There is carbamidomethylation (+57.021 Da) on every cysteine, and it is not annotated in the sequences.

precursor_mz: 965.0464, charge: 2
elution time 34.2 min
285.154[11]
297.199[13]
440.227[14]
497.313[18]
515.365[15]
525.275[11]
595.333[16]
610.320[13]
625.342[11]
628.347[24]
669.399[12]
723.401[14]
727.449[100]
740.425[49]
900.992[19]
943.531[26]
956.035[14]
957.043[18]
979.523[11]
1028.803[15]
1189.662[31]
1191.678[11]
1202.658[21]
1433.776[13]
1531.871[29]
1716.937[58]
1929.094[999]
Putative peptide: LVANVTAAPIHDPDVIRK [high, 90%]
Modifications: none
Monoisotopic mass: 1928.0843 Da
Precursor mass error: -3.2 ppm
Backbone bonds with an ion: 8 of 17
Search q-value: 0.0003
Measured neutral mass: 1928.078 Da
Termini: one end was not made by the enzyme
Identified fragments:
285.154[11] int. VAN
297.199[13] none
440.227[14] none
497.313[18] b5
515.365[15] y4
525.275[11] none
595.333[16] y10 2+
610.320[13] none
625.342[11] none
628.347[24] none
669.399[12] b7
723.401[14] b8-NH3
727.449[100] y6
740.425[49] b8
900.992[19] none
943.531[26] none
956.035[14] precursor-H2O 2+
957.043[18] none
979.523[11] y8
1028.803[15] none
1189.662[31] y10
1191.678[11] none
1202.658[21] b12
1433.776[13] none
1531.871[29] y14
1716.937[58] y16
1929.094[999] precursor

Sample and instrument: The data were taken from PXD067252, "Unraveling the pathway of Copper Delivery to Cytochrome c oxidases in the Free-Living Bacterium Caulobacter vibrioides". This one is from Caulobacter vibrioides NA1000. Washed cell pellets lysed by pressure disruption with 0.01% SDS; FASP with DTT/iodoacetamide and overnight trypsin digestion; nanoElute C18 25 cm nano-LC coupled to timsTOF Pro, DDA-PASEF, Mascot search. Experimental condition: strain: NA1000; material: whole cells. enzyme=trypsin. MS used: timsTOF Pro.